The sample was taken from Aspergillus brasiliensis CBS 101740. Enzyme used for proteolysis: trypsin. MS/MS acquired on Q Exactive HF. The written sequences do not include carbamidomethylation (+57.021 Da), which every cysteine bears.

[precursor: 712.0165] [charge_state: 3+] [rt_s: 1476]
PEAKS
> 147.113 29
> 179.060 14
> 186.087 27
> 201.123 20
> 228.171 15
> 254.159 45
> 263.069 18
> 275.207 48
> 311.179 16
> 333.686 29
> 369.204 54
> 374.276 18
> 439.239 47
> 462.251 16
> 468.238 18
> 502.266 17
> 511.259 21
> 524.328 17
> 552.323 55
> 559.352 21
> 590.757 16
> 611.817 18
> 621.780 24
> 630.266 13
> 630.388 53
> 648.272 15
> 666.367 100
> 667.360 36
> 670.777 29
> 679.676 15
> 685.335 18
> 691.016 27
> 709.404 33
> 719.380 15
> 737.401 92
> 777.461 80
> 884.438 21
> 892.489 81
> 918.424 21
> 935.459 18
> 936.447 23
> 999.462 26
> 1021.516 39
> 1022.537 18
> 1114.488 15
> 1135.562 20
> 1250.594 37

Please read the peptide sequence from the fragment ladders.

The precursor has m/z 712.0165 and charge 3+, which gives a neutral mass of 2133.028 Da.

Starting from water plus a proton (19.018), the y series reads from the C-terminus:
y1 147.113: +128.095 = K
y2 275.207: +128.094 = K
y3 374.276: +99.069 = V
y5 559.352: +185.076 = a gap that may be A + N, or G + Q (this step gives no order)
y6 630.388: +71.036 = A
y7 777.461: +147.073 = F
y8 892.489: +115.028 = D
y9 1021.516: +129.027 = E
y10 1135.562: +114.046 = N
y11 1250.594: +115.032 = D
What is left from the last y ion to MH+: 883.44 = residues left unassigned

b series, read from the N-terminus, starting from a proton (1.007):
b2 254.159: +253.152 = a gap that may be P + R (this step gives no order)
b3 311.179: +57.020 = G
b4 439.239: +128.060 = Q
b5 552.323: +113.084 = L/I
b6 666.367: +114.044 = N
b7 737.401: +71.034 = A
b8 884.438: +147.037 = M(+15.99)
b9 999.462: +115.024 = D

Combined: <253.152>GQLNAM(ox)DNEDFA<185.076>VKK. These steps give only the mass of each gap. Leu and Ile weigh the same, so both are written L.

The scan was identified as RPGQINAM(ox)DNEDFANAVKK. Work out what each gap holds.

253.152 Da is RP, whose residues add up to 253.154.
185.076 Da is NA, whose residues add up to 185.080.
The peptide's calculated mass is 2133.027 Da.

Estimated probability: 0.99
Fragment annotation: 147.113 y1 | 186.087 int. GQ | 228.171 int. VK | 254.159 b2 | 263.069 int. M(ox)D | 275.207 y2 | 311.179 b3 | 333.686 b6 2+ | 369.204 b7 2+ | 374.276 y3 | 439.239 b4 | 502.266 y9-H2O 2+ | 511.259 y9 2+ | 524.328 a5 | 552.323 b5 | 559.352 y5 | 621.780 b11 2+ | 630.388 y6 | 666.367 b6 | 670.777 b12-NH3 2+ | 709.404 a7 | 719.380 b7-H2O | 737.401 b7 | 777.461 y7 | 884.438 b8 | 892.489 y8 | 935.459 b9-CH4SO | 999.462 b9 | 1021.516 y9 | 1135.562 y10 | 1250.594 y11